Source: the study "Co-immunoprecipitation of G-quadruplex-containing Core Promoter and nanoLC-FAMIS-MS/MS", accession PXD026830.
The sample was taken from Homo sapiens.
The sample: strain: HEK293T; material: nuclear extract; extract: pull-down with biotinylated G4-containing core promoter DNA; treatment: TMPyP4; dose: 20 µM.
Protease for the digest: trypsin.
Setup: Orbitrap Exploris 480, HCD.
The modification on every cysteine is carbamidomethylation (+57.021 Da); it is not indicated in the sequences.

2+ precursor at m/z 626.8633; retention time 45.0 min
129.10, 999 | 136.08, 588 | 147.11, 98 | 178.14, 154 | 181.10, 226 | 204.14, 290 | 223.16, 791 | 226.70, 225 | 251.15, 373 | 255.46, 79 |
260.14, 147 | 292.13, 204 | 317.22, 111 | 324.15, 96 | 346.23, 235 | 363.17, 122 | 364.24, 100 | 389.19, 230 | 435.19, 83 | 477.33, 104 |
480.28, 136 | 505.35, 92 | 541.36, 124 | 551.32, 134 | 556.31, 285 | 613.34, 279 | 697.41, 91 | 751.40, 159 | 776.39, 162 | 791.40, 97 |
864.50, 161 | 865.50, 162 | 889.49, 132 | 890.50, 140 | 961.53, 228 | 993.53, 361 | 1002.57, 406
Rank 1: HILLYGPPGTGK
Estimated confidence: 0.60
Next best: HLLLYGPPGTGK 0.25
These differ only by I and L, which have the same mass.
Measured neutral mass: 1251.712 Da
Annotation (best match): 147.11 = y1, 204.14 = y2, 556.31 = y6, 613.34 = y7, 776.39 = y8, 889.49 = y9, 1002.57 = y10, 251.15 = b2, 364.24 = b3, 477.33 = b4, 697.41 = b6, 129.10 = y1-H2O, 346.23 = b3-H2O, 223.16 = a2, 136.08 = imm Y, 890.50 = y9 isotope